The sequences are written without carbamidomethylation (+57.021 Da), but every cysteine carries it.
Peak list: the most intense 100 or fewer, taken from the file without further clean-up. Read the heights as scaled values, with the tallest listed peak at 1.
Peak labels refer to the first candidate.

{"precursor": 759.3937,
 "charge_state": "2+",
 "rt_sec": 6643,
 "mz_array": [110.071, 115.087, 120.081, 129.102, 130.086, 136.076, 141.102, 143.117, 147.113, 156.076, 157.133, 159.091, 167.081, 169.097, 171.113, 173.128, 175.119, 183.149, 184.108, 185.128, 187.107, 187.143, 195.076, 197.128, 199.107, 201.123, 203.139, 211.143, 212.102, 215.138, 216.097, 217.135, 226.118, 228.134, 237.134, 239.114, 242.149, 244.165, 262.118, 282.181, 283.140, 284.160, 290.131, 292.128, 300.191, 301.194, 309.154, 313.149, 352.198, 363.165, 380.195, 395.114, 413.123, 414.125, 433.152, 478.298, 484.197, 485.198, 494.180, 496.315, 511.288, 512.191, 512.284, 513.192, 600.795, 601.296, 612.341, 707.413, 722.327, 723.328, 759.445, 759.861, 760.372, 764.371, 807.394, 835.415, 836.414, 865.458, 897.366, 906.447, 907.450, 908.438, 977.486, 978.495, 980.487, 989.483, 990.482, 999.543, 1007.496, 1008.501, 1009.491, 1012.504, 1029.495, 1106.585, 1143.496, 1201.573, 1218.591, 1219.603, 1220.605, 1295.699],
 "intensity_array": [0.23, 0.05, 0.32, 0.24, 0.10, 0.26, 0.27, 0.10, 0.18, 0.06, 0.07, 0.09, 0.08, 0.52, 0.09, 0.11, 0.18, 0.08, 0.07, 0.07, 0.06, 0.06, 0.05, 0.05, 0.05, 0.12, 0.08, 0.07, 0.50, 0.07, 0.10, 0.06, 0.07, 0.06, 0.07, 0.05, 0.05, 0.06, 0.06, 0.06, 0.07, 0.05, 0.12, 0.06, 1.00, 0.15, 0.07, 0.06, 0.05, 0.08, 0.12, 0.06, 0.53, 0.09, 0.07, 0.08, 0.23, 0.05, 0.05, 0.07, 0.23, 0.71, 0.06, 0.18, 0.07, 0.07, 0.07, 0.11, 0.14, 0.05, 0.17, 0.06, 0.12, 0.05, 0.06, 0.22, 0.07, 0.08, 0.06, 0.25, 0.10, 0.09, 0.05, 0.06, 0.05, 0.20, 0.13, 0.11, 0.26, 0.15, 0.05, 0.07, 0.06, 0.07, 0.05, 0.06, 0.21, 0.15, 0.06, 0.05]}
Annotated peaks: 110.071: immonium H, 185.128: y2-H2O, 203.139: y2, 282.181: y3-H2O, 283.140: int(NPA), 300.191: y3, 301.194: y3 M+1, 309.154: int(PNP), 313.149: int(TPN), 380.195: int(PNPA), 395.114: b3-H2O, 413.123: b3, 414.125: b3 M+1, 484.197: a4, 485.198: a4 M+1, 494.180: b4-H2O, 496.315: int(PLLAT), 511.288: y5, 512.191: b4, 513.192: b4 M+1, 600.795: b11-H2O++, 601.296: b11-H2O++ M+1, 722.327: b6, 723.328: b6 M+1, 835.415: b7, 836.414: b7 M+1, 906.447: b8, 907.450: b8 M+1, 989.483: b9-H2O, 990.482: b9-H2O M+1, 1007.496: b9, 1008.501: b9 M+1, 1201.573: b11-NH3, 1218.591: b11, 1219.603: b11 M+1, 1220.605: b11 M+2
Candidate: CDHVPLLATPNPAL 0.99
Elemental formula: C67H108N18O20S; Precursor mass error: +1.3 ppm; Share of listed intensity explained: 49%; Bonds covered: 8 of 13; Source protein: Solute carrier family 22 member 17 (Slc22a17, Q9D9E0); Protein positions: 388-401; Measured neutral mass: 1516.773 Da; Order taken from the database: C1-H3, P5-L6, P10-N11, A13-L14

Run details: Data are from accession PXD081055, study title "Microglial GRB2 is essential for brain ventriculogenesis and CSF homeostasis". The sample material stems from Mus musculus. Conditions of this sample: material: whole brain; genotype: microglia-specific Grb2 knockout (Cx3cr1-Cre Grb2 fl/fl); health: hydrocephalus. The digest was prepared with trypsin. Fragment spectra were generated by HCD and measured on Q Exactive Plus.